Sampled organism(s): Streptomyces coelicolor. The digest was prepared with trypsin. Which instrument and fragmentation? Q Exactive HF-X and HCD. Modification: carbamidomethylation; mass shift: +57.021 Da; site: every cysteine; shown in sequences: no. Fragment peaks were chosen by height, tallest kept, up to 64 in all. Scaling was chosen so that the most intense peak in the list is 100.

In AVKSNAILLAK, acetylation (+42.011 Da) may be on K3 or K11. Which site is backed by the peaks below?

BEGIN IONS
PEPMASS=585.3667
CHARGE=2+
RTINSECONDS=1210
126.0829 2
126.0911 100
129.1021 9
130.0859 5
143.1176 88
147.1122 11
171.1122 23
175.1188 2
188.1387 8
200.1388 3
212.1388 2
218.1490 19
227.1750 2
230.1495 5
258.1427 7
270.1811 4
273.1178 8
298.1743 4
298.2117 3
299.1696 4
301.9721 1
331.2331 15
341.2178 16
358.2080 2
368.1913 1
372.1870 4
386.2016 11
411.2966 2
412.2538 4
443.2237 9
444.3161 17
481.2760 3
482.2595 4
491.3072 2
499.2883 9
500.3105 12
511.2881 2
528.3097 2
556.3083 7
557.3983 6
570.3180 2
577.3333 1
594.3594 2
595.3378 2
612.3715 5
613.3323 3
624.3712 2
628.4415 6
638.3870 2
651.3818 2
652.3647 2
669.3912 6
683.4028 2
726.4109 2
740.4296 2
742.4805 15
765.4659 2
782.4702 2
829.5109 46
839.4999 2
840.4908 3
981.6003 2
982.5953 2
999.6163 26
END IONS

Checked against y2 at 218.1490, y4 at 444.3161 and y8 at 829.5109: K3 fits, no fit for K11. The position is K3, as in AVK(+42.01)SNAILLAK.

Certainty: very strong, 99%
Assignments:
126.0911 K(ac)-NH3 immonium
129.1021 y1-H2O
130.0859 y1-NH3
143.1176 a2
147.1122 y1
171.1122 b2
200.1388 y2-H2O
218.1490 y2
227.1750 internal IL
230.1495 internal K(+42.01)S-CO
258.1427 internal K(+42.01)S
270.1811 internal VK(+42.01)
273.1178 internal SNA
298.2117 internal AIL
299.1696 internal NAI
331.2331 y3
341.2178 b3
372.1870 internal K(+42.01)SN
386.2016 internal SNAI
411.2966 internal AILL
412.2538 internal NAIL
443.2237 internal K(+42.01)SNA
444.3161 y4
491.3072 y9-H2O++
500.3105 y9++
557.3983 y5
613.3323 b6
628.4415 y6
726.4109 b7
742.4805 y7
829.5109 y8
839.4999 b8
981.6003 y9-H2O
982.5953 y9-NH3
999.6163 y9